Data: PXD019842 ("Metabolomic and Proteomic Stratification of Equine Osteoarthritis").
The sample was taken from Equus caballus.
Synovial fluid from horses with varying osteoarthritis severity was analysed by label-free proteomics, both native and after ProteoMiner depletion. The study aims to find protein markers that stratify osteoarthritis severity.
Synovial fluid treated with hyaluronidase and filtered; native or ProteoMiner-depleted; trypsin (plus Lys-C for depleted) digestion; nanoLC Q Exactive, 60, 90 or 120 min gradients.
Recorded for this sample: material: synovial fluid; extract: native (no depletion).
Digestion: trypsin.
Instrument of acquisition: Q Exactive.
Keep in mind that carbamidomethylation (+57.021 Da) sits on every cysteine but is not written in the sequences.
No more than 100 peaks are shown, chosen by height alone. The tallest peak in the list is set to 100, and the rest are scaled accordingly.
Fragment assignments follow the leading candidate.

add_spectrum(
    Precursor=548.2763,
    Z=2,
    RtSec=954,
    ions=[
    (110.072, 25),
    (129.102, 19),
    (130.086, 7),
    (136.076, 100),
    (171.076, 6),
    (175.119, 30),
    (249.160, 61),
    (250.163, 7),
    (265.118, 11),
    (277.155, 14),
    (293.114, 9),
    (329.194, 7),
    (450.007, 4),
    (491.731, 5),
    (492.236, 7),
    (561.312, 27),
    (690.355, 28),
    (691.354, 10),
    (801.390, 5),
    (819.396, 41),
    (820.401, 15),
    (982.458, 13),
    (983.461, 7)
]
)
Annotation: imm(Y) = 136.08, y1 = 175.12, a2 = 249.16, a2 M+1 = 250.16, int(YE-CO) = 265.12, b2 = 277.16, int(YE) = 293.11, y8^2+ = 491.73, y5 = 561.31, y6 = 690.36, y6 M+1 = 691.35, y7-H2O = 801.39, y7 = 819.40, y7 M+1 = 820.40, y8 = 982.46, y8 M+1 = 983.46
ID: LYEEGSNKR
P(correct): 0.99
Mods: none | Theoretical neutral mass: 1094.5356 Da | Matched intensity: 84% | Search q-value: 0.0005 | Protein: Proteasome subunit alpha type (PSMA3, L7MS06) | Location: 58-66 | Observed mass: 1094.538 Da | Residues the ladder does not order: G5-K8